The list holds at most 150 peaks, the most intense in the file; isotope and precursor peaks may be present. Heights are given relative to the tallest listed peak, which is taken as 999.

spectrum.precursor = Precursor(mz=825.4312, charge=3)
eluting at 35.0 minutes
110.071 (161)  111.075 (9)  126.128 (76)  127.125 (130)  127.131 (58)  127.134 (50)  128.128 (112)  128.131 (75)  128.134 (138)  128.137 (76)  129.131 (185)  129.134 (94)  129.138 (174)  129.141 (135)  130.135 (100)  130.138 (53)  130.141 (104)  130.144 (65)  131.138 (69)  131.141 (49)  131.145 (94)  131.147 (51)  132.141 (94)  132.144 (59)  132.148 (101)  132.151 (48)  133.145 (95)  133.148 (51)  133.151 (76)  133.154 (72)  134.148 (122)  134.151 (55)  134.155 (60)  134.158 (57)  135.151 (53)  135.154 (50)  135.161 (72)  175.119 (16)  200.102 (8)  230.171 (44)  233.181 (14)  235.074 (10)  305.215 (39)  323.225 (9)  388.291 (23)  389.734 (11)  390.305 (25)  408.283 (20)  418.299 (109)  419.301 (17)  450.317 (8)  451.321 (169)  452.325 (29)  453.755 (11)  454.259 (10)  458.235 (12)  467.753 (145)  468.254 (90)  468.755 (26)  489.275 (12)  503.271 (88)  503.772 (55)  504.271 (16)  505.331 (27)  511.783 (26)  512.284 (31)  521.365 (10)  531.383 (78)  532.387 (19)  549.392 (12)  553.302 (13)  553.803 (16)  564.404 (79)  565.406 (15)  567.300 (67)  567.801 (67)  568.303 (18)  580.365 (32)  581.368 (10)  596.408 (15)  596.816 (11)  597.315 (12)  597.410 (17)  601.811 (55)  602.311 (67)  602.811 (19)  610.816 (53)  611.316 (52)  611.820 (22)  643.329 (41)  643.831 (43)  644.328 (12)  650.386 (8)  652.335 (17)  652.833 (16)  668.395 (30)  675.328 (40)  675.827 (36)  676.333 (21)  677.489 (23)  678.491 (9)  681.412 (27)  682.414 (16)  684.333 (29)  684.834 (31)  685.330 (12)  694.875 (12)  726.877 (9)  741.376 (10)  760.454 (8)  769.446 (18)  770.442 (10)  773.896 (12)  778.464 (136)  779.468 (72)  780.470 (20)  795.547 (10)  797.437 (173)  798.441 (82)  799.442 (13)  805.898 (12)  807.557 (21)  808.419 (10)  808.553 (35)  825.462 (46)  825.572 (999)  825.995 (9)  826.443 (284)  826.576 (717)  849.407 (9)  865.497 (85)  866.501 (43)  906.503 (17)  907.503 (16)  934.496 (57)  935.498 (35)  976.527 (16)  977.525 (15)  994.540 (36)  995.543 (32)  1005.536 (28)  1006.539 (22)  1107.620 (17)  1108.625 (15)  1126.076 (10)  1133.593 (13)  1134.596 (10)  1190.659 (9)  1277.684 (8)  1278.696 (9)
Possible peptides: {"[TMTpro]-LSYEHAQSM[Oxidation]IESPTEK[TMTpro]": "high"}
Chemical formula: C95[13C]14H174N22[15N]4O36S | Error: +2.5 ppm | Backbone bonds with an ion: 15 of 15 | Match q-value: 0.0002 | Protein's organism: Homo sapiens | Observed mass: 2473.272 Da | Residues whose order the peaks leave open: none
Annotated peaks: 110.071 (H immonium), 111.075 (H immonium isotope), 126.128 (reporter), 127.125 (reporter), 127.131 (reporter), 127.134 (reporter), 128.128 (reporter), 128.131 (reporter), 128.134 (reporter), 128.137 (reporter), 129.131 (reporter), 129.134 (reporter), 129.138 (reporter), 129.141 (reporter), 130.135 (reporter), 130.138 (reporter), 130.141 (reporter), 130.144 (reporter), 131.138 (reporter), 131.141 (reporter), 131.145 (reporter), 131.147 (reporter), 132.141 (reporter), 132.144 (reporter), 132.148 (reporter), 132.151 (reporter), 133.145 (reporter), 133.148 (reporter), 133.151 (reporter), 133.154 (reporter), 134.148 (reporter), 134.151 (reporter), 134.155 (reporter), 134.158 (reporter), 135.151 (reporter), 135.154 (reporter), 135.161 (reporter), 200.102 (internal AQ), 235.074 (internal SM[Oxidation]), 305.215 (intact tag), 389.734 (y4^2), 390.305 (a1), 418.299 (b1), 419.301 (b1 isotope), 451.321 (y1), 452.325 (y1 isotope), 467.753 (b5^2), 468.254 (b5^2 isotope), 468.755 (b5^2 2nd isotope), 503.271 (b6^2), 503.772 (b6^2 isotope), 504.271 (b6^2 2nd isotope), 505.331 (b2), 567.300 (b7^2), 567.801 (b7^2 isotope), 568.303 (b7^2 2nd isotope), 580.365 (y2), 581.368 (y2 isotope), 601.811 (b8-H2O^2), 602.311 (b8-H2O^2 isotope), 602.811 (b8-H2O^2 2nd isotope), 610.816 (b8^2), 611.316 (b8^2 isotope), 611.820 (b8^2 2nd isotope), 650.386 (b3-H2O), 668.395 (b3), 675.328 (b9-H2O^2), 675.827 (b9-H2O^2 isotope), 676.333 (b9-H2O^2 2nd isotope), 681.412 (y3), 682.414 (y3 isotope), 684.333 (b9^2), 684.834 (b9^2 isotope), 685.330 (b9^2 2nd isotope), 760.454 (y4-H2O), 769.446 (a4), 770.442 (a4 isotope), 778.464 (y4), 779.468 (y4 isotope), 780.470 (y4 2nd isotope), 797.437 (b4), 798.441 (b4 isotope), 799.442 (b4 2nd isotope), 865.497 (y5), 866.501 (y5 isotope), 906.503 (a5), 907.503 (a5 isotope), 934.496 (b5), 935.498 (b5 isotope), 976.527 (y6-H2O), 977.525 (y6-H2O isotope), 994.540 (y6), 995.543 (y6 isotope), 1005.536 (b6), 1006.539 (b6 isotope), 1107.620 (y7), 1108.625 (y7 isotope), 1133.593 (b7), 1134.596 (b7 isotope), 1190.659 (y8-CH4SO)

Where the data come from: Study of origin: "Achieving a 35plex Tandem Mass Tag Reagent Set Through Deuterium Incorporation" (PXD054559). Taxonomy: Homo sapiens. Experimental condition: material: cells. Protease: trypsin. MS2 fragmentation method: HCD.